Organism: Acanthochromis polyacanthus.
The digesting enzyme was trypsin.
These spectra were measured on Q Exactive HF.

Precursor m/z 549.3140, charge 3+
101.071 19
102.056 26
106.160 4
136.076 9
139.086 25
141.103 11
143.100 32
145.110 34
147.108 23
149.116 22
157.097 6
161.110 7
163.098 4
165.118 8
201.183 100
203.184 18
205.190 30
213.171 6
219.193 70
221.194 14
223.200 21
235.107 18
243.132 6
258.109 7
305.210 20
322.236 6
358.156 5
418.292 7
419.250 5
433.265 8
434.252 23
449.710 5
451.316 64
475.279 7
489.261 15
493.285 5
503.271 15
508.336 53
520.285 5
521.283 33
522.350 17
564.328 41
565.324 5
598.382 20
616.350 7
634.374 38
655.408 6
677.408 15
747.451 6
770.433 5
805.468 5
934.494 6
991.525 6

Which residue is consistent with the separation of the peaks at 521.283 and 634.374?
The residue mass of leucine or isoleucine (L/I) is 113.084, which matches the gap of 113.091.

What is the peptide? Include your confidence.
#1 (itraq8)-ESILEDFGK(itraq8) (99%)

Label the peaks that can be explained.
{"102.056": "E immonium", "305.210": "whole tag", "358.156": "internal LED", "434.252": "b1", "451.316": "y1", "493.285": "a2", "503.271": "b2-H2O", "508.336": "y2", "521.283": "b2", "616.350": "b3-H2O", "634.374": "b3", "655.408": "y3", "747.451": "b4", "770.433": "y4", "991.525": "b6"}

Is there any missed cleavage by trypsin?
No missed cleavages.

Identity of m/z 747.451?
That's b4 at m/z 747.451, in other words the first 4 residues (ESIL), charge 1+.

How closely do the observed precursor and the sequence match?
The expected m/z is 549.3134, making the error +1.1 ppm.

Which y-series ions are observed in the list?
y1, y2, y3 and y4.